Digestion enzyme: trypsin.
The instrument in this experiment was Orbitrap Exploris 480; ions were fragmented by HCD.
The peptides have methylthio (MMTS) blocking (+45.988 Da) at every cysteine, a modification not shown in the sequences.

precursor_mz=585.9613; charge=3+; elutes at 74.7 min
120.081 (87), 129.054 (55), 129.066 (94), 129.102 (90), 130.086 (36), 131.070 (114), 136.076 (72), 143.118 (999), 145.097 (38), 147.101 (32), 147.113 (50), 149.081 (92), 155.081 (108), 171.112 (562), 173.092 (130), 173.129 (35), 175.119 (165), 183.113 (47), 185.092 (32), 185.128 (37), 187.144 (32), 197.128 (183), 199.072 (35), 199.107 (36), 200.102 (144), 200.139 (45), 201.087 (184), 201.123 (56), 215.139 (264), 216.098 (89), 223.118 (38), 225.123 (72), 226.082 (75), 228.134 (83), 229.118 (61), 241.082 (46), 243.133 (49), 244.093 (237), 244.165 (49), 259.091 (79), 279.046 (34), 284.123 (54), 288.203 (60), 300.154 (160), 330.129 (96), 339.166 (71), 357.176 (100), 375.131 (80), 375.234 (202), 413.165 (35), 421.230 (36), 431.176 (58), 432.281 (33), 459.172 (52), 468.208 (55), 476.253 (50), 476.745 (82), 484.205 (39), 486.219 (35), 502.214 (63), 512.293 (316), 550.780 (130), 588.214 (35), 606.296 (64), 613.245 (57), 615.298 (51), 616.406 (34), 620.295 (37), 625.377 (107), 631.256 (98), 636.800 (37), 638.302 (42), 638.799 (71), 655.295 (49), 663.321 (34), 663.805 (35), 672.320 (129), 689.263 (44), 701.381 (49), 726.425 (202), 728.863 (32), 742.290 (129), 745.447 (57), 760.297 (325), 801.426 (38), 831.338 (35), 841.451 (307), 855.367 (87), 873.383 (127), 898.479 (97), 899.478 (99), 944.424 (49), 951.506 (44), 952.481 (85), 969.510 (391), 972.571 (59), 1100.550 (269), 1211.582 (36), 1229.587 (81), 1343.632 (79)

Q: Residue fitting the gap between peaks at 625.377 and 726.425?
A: The peaks are 101.048 apart, matching threonine (T) with residue mass 101.048.

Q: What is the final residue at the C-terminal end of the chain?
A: R, arginine.

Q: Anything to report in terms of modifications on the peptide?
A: No, none to report.

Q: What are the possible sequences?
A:
1. AVEINEMQDTIHSLR (0.99)

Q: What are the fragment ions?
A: 175.119 [y1], 288.203 [y2], 375.234 [y3], 512.293 [y4], 625.377 [y5], 726.425 [y6], 841.451 [y7], 421.230 [y7^2], 969.510 [y8], 1100.550 [y9], 550.780 [y9^2], 1229.587 [y10], 615.298 [y10^2], 1343.632 [y11], 672.320 [y11^2], 728.863 [y12^2], 171.112 [b2], 300.154 [b3], 951.506 [y8-H2O], 952.481 [y8-NH3], 476.253 [y8-H2O^2], 476.745 [y8-NH3^2], 1211.582 [y10-H2O], 606.296 [y10-H2O^2], 663.321 [y11-H2O^2], 663.805 [y11-NH3^2], 143.118 [a2], 173.129 [internal SL-CO], 183.113 [internal SL-H2O], 187.144 [internal TI-CO], 197.128 [internal TI-H2O], 200.139 [internal IN-CO], 201.123 [internal SL], 215.139 [internal TI], 216.098 [internal NE-CO], 225.123 [internal EI-H2O], 226.082 [internal NE-H2O], 228.134 [internal IN], 229.118 [internal VE], 243.133 [internal EI], 244.093 [internal NE], 339.166 [internal EIN-H2O], 357.176 [internal EIN], 375.131 [internal NEM], 486.219 [internal EINE]

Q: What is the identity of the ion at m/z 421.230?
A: Ion: y7^2. m/z: 421.230. Corresponds to the last 7 residues (DTIHSLR), charge 2+.

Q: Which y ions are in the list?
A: y1, y2, y3, y4, y5, y6, y7, y8, y9, y10, y11 and y12.

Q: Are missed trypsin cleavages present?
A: None present.

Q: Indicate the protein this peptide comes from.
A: Kinesin motor domain-containing protein (AXG93_3789s1140, A0A176WFF7), residues 829 to 843 (shared; other genes: 1).